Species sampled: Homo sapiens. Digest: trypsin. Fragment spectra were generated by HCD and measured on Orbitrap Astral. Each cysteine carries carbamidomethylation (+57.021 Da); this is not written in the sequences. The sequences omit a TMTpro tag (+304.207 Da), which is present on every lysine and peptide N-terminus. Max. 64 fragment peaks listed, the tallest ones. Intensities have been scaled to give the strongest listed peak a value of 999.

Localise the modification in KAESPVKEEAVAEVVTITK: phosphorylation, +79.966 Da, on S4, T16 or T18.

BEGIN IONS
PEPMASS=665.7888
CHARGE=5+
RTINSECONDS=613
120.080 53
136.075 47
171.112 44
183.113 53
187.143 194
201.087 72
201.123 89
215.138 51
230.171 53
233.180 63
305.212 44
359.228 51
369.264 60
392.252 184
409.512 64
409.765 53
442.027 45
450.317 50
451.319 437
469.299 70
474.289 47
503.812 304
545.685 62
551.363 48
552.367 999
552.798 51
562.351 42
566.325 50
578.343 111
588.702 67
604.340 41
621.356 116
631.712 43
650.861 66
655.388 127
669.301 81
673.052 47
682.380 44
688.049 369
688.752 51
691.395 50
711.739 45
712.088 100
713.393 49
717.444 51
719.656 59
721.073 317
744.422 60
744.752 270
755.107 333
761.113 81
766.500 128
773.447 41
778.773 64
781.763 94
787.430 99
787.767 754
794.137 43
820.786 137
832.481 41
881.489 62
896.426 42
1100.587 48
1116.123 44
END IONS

It sits on S4: KAES(+79.97)PVKEEAVAEVVTITK. The evidence from b10+++ at 688.049, b11+++ at 721.073 and b13+++ at 787.767 fits S4 and not T16. The signal assigned to y2 at 552.367, b10+++ at 688.049 and b13+++ at 787.767 is compatible with S4 and not with T18.

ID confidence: 98%
Peak labels: {"y2": 552.367, "b13+++": 787.767, "y1": 451.319, "b10+++": 688.049, "b11+++": 721.073, "b4-H3PO4++": 503.812, "b12+++": 744.752, "int(TI-CO)": 187.143, "b14+++": 820.786, "y4": 766.500, "b8+++": 621.356, "b7+++": 578.343, "int(VT)": 201.123, "int(AE)": 201.087, "b3++": 469.299, "b6++": 650.861, "b1++": 369.264, "int(VT-H2O)": 183.113, "b4++": 552.798, "int(TI)": 215.138, "int(KEE)": 691.395, "whole tag": 305.212, "int(AV)": 171.112, "int(KE)": 562.351}